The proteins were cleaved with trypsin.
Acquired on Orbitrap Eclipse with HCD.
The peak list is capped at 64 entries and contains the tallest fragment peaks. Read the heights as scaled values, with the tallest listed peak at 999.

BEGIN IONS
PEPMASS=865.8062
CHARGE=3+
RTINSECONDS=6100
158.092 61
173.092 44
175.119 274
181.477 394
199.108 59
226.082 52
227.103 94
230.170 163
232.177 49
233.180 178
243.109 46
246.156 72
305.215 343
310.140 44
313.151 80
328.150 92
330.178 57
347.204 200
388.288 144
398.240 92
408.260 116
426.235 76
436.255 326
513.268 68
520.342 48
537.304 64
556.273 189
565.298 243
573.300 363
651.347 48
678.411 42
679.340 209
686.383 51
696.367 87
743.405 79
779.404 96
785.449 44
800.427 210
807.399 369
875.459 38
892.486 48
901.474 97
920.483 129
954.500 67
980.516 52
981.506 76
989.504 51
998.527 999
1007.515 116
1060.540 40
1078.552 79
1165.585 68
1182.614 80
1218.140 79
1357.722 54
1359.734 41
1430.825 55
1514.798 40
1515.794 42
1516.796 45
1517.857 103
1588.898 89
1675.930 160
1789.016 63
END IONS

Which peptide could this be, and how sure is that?
[+304.2071]-MENQLSASK[+304.2071]PTGGLPETAR (confidence 0.99)

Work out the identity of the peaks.
175.119  y1 +R
246.156  y2 +A
347.204  y3 +T
573.300  y5 +PE
686.383  y6 +L
743.405  y7 +G
800.427  y8 +G
901.474  y9 +T
998.527  y10 +P
1430.825  y11 +K[+304.2071]
1517.857  y12 +S
1588.898  y13 +A
1675.930  y14 +S
1789.016  y15 +L
436.255  b1 +[+304.2071]-M
565.298  b2 +E
679.340  b3 +N
807.399  b4 +Q
920.483  b5 +L
1007.515  b6 +S
1078.552  b7 +A
1165.585  b8 +S
158.092  y1-NH3
330.178  y3-NH3
556.273  y5-NH3
980.516  y10-H2O
981.506  y10-NH3
989.504  b6-H2O
1060.540  b7-H2O
408.260  a1
537.304  a2
651.347  a3
779.404  a4
892.486  a5
173.092  internal-TA
199.108  internal-PT
227.103  internal-PE
243.109  internal-NQ
310.140  internal-PET-H2O
313.151  internal-PTGG
328.150  internal-PET
426.235  internal-PTGGL
520.342  internal-SK[+304.2071]
678.411  internal-SASK[+304.2071]
305.215  tag ion